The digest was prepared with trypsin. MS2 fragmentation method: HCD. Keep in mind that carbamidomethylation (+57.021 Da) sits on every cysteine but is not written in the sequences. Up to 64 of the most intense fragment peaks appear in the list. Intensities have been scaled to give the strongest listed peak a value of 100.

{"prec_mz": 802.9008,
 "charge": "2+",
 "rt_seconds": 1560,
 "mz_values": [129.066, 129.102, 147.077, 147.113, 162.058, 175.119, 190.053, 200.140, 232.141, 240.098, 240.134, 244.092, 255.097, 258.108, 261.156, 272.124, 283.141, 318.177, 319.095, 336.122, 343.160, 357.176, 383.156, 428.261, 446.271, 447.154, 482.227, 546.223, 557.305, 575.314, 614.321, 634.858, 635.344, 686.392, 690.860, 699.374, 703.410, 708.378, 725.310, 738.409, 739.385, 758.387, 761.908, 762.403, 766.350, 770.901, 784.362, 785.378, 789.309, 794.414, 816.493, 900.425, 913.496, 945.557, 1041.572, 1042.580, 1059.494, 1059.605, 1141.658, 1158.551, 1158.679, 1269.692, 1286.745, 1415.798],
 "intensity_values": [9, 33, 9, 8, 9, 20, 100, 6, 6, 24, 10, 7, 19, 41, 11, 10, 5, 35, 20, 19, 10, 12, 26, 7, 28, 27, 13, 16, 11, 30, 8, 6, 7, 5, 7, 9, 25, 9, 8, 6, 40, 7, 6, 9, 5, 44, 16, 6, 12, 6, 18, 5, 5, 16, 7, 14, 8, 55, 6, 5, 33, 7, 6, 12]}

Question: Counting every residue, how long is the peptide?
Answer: 13 residues in total.

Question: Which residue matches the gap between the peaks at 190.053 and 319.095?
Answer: The observed gap, 129.042, agrees with the residue mass of glutamate (E), 129.043.

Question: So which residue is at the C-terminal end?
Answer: K, lysine.

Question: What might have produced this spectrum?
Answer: [Acetyl]-M[Oxidation]EQVNELKEKGNK
How sure: confident

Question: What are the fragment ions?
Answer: 147.113 [y1 +K], 261.156 [y2 +N], 318.177 [y3 +G], 446.271 [y4 +K], 575.314 [y5 +E], 703.410 [y6 +K], 816.493 [y7 +L], 708.378 [y12 2+], 190.053 [b1 +[Acetyl]-M[Oxidation]], 319.095 [b2 +E], 447.154 [b3 +Q], 546.223 [b4 +V], 789.309 [b6 +NE], 129.102 [y1-H2O], 428.261 [y4-H2O], 557.305 [y5-H2O], 1041.572 [y9-H2O], 635.344 [y11-NH3 2+], 699.374 [y12-H2O 2+], 255.097 [b2-CH4SO], 383.156 [b3-CH4SO], 482.227 [b4-CH4SO], 725.310 [b6-CH4SO], 162.058 [a1], 770.901 [prec-CH4SO 2+], 343.160 [int(VNE)], 357.176 [int(EQV)]

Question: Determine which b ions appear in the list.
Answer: b1, b2, b3, b4 and b6.

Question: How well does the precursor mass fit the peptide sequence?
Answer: Referenced to the computed m/z of 802.9011, the error is -0.3 ppm.

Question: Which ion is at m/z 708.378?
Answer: Ion: y12 2+. m/z: 708.378. Corresponds to the last 12 residues (EQVNELKEKGNK), charge 2+.